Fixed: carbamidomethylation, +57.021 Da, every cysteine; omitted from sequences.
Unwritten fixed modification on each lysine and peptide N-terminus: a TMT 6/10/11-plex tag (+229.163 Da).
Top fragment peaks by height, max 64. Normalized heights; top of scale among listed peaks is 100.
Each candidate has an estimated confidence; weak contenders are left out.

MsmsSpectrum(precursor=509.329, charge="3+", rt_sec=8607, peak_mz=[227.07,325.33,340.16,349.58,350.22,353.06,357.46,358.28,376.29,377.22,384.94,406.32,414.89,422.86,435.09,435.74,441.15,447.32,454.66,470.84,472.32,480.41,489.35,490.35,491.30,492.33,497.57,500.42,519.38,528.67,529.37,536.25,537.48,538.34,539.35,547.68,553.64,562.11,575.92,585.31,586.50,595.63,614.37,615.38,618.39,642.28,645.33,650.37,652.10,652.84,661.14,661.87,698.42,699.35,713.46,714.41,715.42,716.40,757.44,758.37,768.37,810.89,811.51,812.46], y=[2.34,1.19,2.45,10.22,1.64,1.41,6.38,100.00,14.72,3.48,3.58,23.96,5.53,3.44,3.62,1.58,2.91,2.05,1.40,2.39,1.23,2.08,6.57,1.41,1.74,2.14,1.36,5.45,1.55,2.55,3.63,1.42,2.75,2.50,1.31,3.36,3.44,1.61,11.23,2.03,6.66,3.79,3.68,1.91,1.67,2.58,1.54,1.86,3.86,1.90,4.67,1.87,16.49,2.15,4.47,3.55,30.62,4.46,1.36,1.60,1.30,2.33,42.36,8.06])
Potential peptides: {"NQLLIPELK": 0.99}
Calculated mass: 1524.9645 Da
Intensity explained: 64%
Bond coverage: 5 of 8
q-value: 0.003
From protein: Chromodomain-helicase-DNA-binding protein 6 (CHD6, Q8TD26)
Location: 1191-1199
Taxon: Homo sapiens
Neutral mass: 1524.965 Da
Stretches of unproven order: N1-L3, P6-E7
Annotation:
358.28	y4^2 or y1-H2O
811.51	b5
715.42	y4
698.42	b4
376.29	y1
575.92	b8^2
349.58	b4^2 or y4-H2O^2
812.46	b5+i
489.35	y2
414.89	y5^2
716.40	y4+i
377.22	y1+i
699.35	b4+i
585.31	b3
490.35	y2+i

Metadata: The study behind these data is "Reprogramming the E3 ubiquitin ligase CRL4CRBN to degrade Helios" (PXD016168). Species of origin: Homo sapiens. Sample details: run type: fraction series; strain: Jurkat; material: cells; health: T-cell acute lymphoblastic leukemia cell line; time: 4 hours; tmt channels: vehicle (DMSO) x3, ALV1 1 µM, ALV2 1 µM; fraction: 6. Protease: trypsin. How were the spectra acquired? On Orbitrap Fusion Lumos, using CID. The fragment scans are low resolution (about ±0.5 m/z).